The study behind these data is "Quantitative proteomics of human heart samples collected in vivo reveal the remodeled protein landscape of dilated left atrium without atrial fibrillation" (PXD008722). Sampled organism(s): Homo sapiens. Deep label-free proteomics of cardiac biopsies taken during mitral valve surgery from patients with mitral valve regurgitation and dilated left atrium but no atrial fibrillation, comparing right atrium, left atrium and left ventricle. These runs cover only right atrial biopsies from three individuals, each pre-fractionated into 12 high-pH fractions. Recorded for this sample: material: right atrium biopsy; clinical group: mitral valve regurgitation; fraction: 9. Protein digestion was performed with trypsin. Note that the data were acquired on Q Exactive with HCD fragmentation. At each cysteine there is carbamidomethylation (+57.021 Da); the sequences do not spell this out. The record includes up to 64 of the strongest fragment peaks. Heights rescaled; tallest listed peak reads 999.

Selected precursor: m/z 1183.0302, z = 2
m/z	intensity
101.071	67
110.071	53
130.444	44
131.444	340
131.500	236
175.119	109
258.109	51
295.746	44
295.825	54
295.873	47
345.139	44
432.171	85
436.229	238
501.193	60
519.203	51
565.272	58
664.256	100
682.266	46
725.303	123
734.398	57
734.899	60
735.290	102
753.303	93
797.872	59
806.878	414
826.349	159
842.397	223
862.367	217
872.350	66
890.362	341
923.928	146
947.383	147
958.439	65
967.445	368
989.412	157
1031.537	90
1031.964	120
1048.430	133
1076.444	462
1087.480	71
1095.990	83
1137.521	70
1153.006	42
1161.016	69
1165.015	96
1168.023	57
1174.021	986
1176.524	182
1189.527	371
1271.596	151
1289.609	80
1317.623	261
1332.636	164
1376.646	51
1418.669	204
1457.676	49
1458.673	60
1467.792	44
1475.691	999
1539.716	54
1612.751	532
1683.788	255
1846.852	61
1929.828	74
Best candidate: SSQESYAHGTKLSYTCEGGFR (near certain, 99%)
Formula: C100H149N29O36S; Precursor mass error: +0.7 ppm; Explained intensity: 84%; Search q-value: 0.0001; From protein: Complement factor H (CFH, P08603); Location: 886-906; Organism: Homo sapiens; Precursor neutral mass: 2364.046 Da
Fragment matches: y13 at 1475.69; parent-H2O++ at 1174.02; y14 at 1612.75; y9 at 1076.44; y14++ at 806.88; y10 at 1189.53; y17++ at 967.45; b8 at 890.36; y11 at 1317.62; y15 at 1683.79; y4 at 436.23; y15++ at 842.40; a8 at 862.37; y12 at 1418.67; b11 at 1176.52; y7 at 826.35; y8 at 989.41; b12-H2O at 1271.60; b9 at 947.38; y16++ at 923.93; b10 at 1048.43; y6 at 725.30; y18++ at 1031.96; y1 at 175.12; b7-H2O at 735.29; b6-H2O at 664.26; b7 at 753.30; b4 at 432.17; b12 at 1289.61; b17 at 1929.83; immonium Q at 101.07; b8-H2O at 872.35; y17-H2O++ at 958.44; y16 at 1846.85; y13-NH3 at 1458.67; b5-H2O at 501.19; y14-H2O++ at 797.87; y5 at 565.27; b14 at 1539.72; immonium H at 110.07; b13 at 1376.65; int. QE at 258.11; b5 at 519.20; y13-H2O at 1457.68; b6 at 682.27; int. SQE at 345.14